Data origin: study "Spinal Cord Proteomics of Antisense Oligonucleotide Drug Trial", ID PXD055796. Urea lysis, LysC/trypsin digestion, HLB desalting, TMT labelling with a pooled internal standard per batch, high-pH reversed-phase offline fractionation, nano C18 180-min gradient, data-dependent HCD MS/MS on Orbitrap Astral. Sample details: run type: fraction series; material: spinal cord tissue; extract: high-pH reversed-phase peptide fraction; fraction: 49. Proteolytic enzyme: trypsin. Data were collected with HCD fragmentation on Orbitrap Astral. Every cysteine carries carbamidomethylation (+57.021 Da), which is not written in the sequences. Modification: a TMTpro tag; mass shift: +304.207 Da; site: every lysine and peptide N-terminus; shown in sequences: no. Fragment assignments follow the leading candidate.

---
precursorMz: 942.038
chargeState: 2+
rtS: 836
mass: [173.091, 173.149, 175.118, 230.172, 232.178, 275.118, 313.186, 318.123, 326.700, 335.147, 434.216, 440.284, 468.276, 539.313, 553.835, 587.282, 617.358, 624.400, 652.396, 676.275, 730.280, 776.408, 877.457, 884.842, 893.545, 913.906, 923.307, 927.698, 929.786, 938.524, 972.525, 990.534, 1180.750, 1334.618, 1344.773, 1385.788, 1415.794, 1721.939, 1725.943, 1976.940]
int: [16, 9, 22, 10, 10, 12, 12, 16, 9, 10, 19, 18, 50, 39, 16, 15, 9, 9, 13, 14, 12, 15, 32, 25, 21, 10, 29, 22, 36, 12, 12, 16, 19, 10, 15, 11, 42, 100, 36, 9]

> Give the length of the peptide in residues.
It has 14 residues.

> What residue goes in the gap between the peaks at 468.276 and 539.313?
Subtraction gives 71.037, which matches the residue mass of alanine (A) (71.037).

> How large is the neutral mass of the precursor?
Taking the proton mass 1.00728 off the m/z and then multiplying by 2 gives 1882.061 Da.

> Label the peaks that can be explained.
mz,ion
175.12,y1 +R
335.15,y2 +C
434.22,y3 +V
776.41,y7
877.46,y8 +T
990.53,y9 +I
1344.77,y12 +IQL
1415.79,y13 +A
468.28,b1 +Y
539.31,b2 +A
652.40,b3 +I
893.55,b5 +QL
318.12,y2-17
972.53,y9-18
440.28,a1
624.40,a3
173.09,internal TA
313.19,internal AIQ

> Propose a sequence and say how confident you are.
#1 YAIQLITAASLVCR	0.99

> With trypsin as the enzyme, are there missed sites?
Zero missed sites.

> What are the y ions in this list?
y1, y2, y3, y7, y8, y9, y12 and y13.

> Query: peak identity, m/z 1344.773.
The identity of the m/z 1344.773 peak is y12: the last 12 residues (IQLITAASLVCR), charge 1+.

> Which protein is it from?
RuvB-like 2 (RUVBL2, Q9Y230), residues 401 to 414.